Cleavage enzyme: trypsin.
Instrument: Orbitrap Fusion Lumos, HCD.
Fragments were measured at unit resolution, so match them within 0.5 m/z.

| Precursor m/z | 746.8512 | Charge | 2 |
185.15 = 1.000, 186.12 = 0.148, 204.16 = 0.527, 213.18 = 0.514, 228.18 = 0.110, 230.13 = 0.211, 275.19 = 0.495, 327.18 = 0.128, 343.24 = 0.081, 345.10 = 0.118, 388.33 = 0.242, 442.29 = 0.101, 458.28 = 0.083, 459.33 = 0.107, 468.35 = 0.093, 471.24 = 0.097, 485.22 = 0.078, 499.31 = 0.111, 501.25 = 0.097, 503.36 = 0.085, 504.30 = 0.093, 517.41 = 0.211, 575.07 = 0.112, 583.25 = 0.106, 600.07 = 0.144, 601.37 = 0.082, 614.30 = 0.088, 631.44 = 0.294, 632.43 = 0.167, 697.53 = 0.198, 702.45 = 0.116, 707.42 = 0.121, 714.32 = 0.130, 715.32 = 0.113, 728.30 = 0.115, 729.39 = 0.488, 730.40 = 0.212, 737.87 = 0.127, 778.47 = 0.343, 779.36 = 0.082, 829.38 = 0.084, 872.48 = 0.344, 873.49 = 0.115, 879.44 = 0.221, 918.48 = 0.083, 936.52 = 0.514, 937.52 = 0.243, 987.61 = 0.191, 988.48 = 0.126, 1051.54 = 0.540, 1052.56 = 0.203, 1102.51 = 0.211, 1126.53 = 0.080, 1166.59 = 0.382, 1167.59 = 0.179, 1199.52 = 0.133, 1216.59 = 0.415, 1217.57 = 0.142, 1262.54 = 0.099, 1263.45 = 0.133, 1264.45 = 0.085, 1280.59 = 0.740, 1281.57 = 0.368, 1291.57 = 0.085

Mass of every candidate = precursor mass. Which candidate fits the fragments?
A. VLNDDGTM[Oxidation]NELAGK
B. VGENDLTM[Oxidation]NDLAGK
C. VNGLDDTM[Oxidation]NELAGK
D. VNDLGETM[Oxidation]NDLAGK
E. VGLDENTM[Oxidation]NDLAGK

Result: A, VLNDDGTM[Oxidation]NELAGK. Ion matches (b and y): 18 for A, 6 for B, 11 for C, 10 for D and 6 for E.

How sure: 99%
Interpreted peaks: 185.15 -> a2, 204.16 -> y2, 213.18 -> b2, 275.19 -> y3, 327.18 -> b3, 388.33 -> y4, 442.29 -> b4, 499.31 -> y5-H2O, 517.41 -> y5, 614.30 -> b6, 631.44 -> y6, 697.53 -> y13++, 737.87 -> precursor-H2O++, 778.47 -> y7, 779.36 -> y7 isotope, 879.44 -> y8, 918.48 -> y9-H2O, 936.52 -> y9, 937.52 -> y9 isotope, 1051.54 -> y10, 1052.56 -> y10 isotope, 1166.59 -> y11, 1167.59 -> y11 isotope, 1280.59 -> y12, 1281.57 -> y12 isotope